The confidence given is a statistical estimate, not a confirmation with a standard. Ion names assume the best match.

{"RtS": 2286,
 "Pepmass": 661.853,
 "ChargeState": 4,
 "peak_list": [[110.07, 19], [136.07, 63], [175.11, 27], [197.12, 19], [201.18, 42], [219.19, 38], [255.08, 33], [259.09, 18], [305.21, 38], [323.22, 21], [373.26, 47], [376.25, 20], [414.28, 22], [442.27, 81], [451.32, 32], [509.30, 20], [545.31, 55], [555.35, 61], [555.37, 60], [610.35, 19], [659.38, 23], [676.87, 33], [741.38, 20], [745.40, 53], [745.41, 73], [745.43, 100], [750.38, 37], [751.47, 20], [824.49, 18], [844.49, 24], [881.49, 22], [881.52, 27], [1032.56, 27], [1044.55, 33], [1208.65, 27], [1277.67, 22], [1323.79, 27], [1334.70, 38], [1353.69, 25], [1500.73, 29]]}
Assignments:
b1 442.27
y7 745.41
b2 555.35
y5 545.31
y3 373.26
b10-H2O 1334.70
b11²⁺ 750.38
b10²⁺ 676.87
y10 1032.56
b8 1208.65
y8 844.49
a1 414.28
b9-H2O 1277.67
b4 751.47
b11-H2O²⁺ 741.38
Peptide call: [iTRAQ8plex]-HIPVINDDSGM[Oxidation]IGMVSIGDVVR
Reliability: 95%
Molecular formula: C106[13C]7H190N31[15N]O36S2; Theoretical neutral mass: 2643.3667 Da; Matched intensity: 41%; Bonds covered: 11 of 21; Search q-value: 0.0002; Protein: CBS domain-containing protein (Ahy_B07g087366, A0A444YBV0); Location: 164-185; Protein's organism: Arachis hypogaea

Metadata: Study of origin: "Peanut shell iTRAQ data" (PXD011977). The sample was prepared from Arachis hypogaea. Proteomic identification and quantitation of peanut shells under different treatment conditions. Samples were iTRAQ-labelled, pooled into two multiplexed sets, and each set was separated into high-pH reversed-phase fractions analysed by LC-MS/MS. Experimental condition: run type: fraction series; material: shell; extract: high-pH reversed-phase peptide fraction; itraq channels: mixed treatment conditions. Peptides were generated by digestion with trypsin. The mass spectrometer used for acquisition was TripleTOF 5600.